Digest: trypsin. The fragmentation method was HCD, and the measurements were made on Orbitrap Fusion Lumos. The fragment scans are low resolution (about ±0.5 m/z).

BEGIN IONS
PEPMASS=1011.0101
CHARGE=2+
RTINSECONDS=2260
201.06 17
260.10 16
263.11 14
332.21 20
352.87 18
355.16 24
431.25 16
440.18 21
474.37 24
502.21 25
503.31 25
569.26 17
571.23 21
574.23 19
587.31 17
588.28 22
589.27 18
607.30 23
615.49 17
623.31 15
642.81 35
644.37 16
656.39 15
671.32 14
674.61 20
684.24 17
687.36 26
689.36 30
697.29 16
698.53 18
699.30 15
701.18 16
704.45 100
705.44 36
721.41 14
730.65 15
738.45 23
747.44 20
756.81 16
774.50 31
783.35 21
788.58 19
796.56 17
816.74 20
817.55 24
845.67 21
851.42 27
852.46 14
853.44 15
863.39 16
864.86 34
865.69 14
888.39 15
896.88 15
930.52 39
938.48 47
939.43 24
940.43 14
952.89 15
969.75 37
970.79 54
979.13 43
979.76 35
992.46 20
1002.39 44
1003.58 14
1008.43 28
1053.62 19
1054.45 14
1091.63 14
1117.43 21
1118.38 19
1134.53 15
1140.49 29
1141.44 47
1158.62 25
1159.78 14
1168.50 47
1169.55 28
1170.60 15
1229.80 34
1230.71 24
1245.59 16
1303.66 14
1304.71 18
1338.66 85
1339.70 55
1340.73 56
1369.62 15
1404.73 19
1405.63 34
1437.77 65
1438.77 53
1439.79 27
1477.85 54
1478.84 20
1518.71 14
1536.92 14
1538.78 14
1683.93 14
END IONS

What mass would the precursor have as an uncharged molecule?
The value is 2020.006 Da, the product of (m/z − 1.00728) and 2.

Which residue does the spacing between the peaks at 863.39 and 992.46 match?
The interval measures 129.07 and matches glutamate (E), residue mass 129.04.

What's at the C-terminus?
K = lysine.

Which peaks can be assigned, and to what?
{"1002.39": "parent-H2O++", "930.52": "y8", "1229.80": "y11", "689.36": "y6", "503.31": "y4", "1158.62": "y10", "817.55": "y7", "1230.71": "y11 isotope", "992.46": "b9", "574.23": "y5", "201.06": "a2", "615.49": "y11++", "863.39": "b8", "260.10": "y2", "853.44": "y15++", "1159.78": "y10 isotope", "671.32": "y6-H2O", "1518.71": "b14", "1091.63": "b10"}

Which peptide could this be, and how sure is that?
{"EVSESM(ox)LAEVLKDANELK": "high"}